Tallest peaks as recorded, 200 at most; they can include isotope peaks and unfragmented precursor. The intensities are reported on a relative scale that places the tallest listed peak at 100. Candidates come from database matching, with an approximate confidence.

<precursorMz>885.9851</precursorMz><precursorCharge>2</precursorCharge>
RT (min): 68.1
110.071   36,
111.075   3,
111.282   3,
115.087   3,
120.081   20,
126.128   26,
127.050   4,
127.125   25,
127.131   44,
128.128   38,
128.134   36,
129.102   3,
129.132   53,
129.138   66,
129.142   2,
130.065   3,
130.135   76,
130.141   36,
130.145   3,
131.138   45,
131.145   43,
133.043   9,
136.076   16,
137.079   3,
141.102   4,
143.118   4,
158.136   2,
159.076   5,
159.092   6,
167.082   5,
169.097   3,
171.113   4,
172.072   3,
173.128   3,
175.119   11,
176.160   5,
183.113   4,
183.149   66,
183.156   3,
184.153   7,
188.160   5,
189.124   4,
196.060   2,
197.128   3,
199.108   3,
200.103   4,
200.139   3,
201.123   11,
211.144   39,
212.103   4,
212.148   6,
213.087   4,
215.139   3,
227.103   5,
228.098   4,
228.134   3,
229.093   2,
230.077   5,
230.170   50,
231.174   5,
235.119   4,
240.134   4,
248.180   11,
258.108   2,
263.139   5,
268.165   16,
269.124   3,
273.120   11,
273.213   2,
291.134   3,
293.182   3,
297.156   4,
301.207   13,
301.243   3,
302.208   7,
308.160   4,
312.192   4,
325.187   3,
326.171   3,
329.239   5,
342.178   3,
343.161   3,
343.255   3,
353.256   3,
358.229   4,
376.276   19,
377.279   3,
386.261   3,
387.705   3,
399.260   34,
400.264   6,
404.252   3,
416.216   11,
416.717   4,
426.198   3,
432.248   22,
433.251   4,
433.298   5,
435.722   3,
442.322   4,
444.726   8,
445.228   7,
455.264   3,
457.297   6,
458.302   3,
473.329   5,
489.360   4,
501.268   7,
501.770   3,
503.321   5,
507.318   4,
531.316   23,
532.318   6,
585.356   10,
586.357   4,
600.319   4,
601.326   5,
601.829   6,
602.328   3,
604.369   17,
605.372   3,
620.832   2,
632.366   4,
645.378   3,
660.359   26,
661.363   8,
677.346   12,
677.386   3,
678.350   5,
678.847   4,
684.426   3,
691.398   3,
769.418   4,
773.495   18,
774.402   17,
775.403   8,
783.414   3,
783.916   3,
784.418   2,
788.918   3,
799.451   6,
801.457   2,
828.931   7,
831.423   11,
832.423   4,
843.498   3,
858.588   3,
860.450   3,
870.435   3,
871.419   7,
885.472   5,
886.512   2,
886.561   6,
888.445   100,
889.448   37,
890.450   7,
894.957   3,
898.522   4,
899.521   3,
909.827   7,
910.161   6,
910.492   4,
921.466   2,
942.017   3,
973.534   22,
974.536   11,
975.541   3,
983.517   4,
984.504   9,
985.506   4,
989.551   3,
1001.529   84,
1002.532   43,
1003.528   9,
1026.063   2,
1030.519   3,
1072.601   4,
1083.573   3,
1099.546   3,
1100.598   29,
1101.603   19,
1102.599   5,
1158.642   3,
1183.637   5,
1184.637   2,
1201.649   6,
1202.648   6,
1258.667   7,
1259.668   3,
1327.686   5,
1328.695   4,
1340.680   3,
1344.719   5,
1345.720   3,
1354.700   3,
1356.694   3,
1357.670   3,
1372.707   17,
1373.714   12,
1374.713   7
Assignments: 189.124 y2+, 399.260 y4+, 301.207 b1+, 432.248 b2+, 531.316 b3+, 660.359 b4+, 774.402 b5+, 831.423 b6+, 888.445 b7+, 1001.529 b8+, 1100.598 b9+, 1201.649 b10+, 1258.667 b11+, 1372.707 b12+, 171.113 y2-H2O+, 870.435 b7-H2O+, 871.419 b7-NH3+, 983.517 b8-H2O+, 984.504 b8-NH3+, 1083.573 b9-NH3+, 1183.637 b10-H2O+, 1354.700 b12-H2O+, 273.213 a1+, 404.252 a2+, 503.321 a3+, 632.366 a4+, 860.450 a7+, 973.534 a8+, 1072.601 a9+, 1344.719 a12+, 228.134 internal-GGL, 229.093 internal-NGG, 268.165 internal-PLG, 269.124 internal-GNP, 273.120 internal-TGN, 325.187 internal-NPL, 342.178 internal-NGGL, 343.161 internal-VEN, 230.170 tag ion, 126.128 reporter ion, 127.125 reporter ion, 127.131 reporter ion, 128.128 reporter ion, 128.134 reporter ion, 129.132 reporter ion, 129.138 reporter ion, 129.142 reporter ion, 130.135 reporter ion, 130.141 reporter ion, 130.145 reporter ion, 131.138 reporter ion, 131.145 reporter ion, 231.174 tag ion M+1, 400.264 y4+ M+1, 433.251 b2+ M+1, 532.318 b3+ M+1, 661.363 b4+ M+1, 775.403 b5+ M+1, 832.423 b6+ M+1, 889.448 b7+ M+1, 890.450 b7+ M+2, 974.536 a8+ M+1, 975.541 a8+ M+2, 985.506 b8-NH3+ M+1, 1002.532 b8+ M+1, 1003.528 b8+ M+2, 1101.603 b9+ M+1, 1102.599 b9+ M+2, 1184.637 b10-H2O+ M+1, 1202.648 b10+ M+1, 1259.668 b11+ M+1, 1345.720 a12+ M+1, 1373.714 b12+ M+1, 1374.713 b12+ M+2
Best match: [TMT6plex]-AMVENGGLVTGNPLGI, near certain
Modifications: a TMT 6/10/11-plex tag on the N-terminus
Chemical formula: C74[13C]4H132N19[15N]O24S
Precursor error: +0.4 ppm
Explained intensity: 64%
Protein match: Very long-chain specific acyl-CoA dehydrogenase, mitochondrial (Acadvl, P50544)
Species: Mus musculus
Observed mass: 1769.956 Da
Residues the ladder does not order: P13-L14, G15-I16

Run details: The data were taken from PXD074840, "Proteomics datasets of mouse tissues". The sample is from Mus musculus. Experimental condition: strain: C57BL/6N; sex: male and female mixed in TMT set. Proteins were subjected to digestion with trypsin. MS2 spectra: HCD, acquired on Orbitrap Exploris 240.